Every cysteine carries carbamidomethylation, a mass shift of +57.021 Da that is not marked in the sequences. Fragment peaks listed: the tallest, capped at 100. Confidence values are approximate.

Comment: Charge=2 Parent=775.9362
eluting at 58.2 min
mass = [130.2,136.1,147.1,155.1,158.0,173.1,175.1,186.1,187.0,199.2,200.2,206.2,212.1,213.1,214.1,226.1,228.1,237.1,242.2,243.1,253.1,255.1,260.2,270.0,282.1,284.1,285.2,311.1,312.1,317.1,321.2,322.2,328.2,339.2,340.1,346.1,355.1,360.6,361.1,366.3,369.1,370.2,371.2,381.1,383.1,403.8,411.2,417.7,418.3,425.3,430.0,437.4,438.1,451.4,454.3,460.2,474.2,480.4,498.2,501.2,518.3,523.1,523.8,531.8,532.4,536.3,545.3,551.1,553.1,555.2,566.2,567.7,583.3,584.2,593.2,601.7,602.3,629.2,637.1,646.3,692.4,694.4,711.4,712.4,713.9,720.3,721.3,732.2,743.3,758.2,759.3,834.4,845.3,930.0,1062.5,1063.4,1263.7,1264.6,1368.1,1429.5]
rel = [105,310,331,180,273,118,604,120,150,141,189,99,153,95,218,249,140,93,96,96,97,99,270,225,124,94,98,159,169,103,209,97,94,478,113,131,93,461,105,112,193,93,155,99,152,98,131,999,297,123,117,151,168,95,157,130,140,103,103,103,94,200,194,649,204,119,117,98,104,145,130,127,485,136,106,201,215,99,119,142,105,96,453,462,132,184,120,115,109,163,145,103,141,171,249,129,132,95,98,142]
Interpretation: RLLAEHNLDASAIK [confident]
Mods: none
Chemical formula: C67H115N21O21
Calculated monoisotopic mass: 1549.8576 Da
Error: +0.1 ppm
Share of listed intensity explained: 30%
Bonds covered: 10 of 13
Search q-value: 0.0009
Measured neutral mass: 1549.858 Da
Stretches of unproven order: R1-L2, L8-D9, S11-A12
Peaks accounted for: y1 = 147.1, a2 or y2-H2O = 242.2, y2-NH3 = 243.1, b2-NH3 = 253.1, y2 = 260.2, b2 = 270.0, a3 = 355.1, b3-NH3 = 366.3, b3 = 383.1, b7 2+ = 417.7, y4 = 418.3, b4 = 454.3, b9 2+ = 531.8, a5 = 555.2, b5-NH3 = 566.2, b5 = 583.3, b5 isotope = 584.2, a6 = 692.4, b6 = 720.3, b7 = 834.4, b9 = 1062.5, b9 isotope = 1063.4

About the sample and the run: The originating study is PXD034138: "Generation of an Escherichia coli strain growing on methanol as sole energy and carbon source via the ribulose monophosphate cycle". Sample from Escherichia coli. Enzyme used for proteolysis: trypsin. Mass spectrometer: Orbitrap Fusion Lumos. Expect fragment mass errors of up to 0.5 m/z.